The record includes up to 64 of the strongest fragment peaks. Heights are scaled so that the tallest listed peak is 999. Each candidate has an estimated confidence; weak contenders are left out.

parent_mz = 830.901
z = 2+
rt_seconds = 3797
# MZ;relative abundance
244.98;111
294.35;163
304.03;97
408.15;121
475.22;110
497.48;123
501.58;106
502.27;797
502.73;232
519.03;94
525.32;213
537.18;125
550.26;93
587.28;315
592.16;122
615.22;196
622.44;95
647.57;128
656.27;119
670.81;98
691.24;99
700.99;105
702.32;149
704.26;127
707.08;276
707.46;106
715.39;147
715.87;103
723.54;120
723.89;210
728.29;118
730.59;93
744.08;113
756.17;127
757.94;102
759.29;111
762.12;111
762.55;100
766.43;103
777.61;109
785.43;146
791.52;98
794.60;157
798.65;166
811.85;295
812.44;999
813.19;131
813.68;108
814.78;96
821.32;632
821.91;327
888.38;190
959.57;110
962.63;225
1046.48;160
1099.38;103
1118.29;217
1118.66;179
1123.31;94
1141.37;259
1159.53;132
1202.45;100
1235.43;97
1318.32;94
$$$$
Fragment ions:
304.03 → y2
502.27 → y4
525.32 → b5-H2O
615.22 → y5
702.32 → y6
723.89 → y13(2+)
821.91 → parent-H2O(2+)
888.38 → y8 or b8
1046.48 → b10
1159.53 → b11
ID: TIQTVDDDASLPTER
How sure: 0.99
Mods: none | Chemical formula: C68H113N19O29 | Theoretical neutral mass: 1659.7952 Da | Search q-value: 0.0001 | Protein match: THO complex subunit 2 (AB1Y20_019144, A0AB34JRK9) | Residues: 1154-1168 | Organism: Prymnesium parvum | Neutral mass: 1659.787 Da

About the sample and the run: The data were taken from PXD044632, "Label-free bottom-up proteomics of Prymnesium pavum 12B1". The sample is from Prymnesium parvum. Sample conditions: strain: 12B1; material: lyophilized cell pellet; extract: tryptic peptides (urea/SDS lysate). Protein cleavage by trypsin. Instrument = Orbitrap Fusion; fragmentation = CID. Fragment tolerance: 0.5 m/z.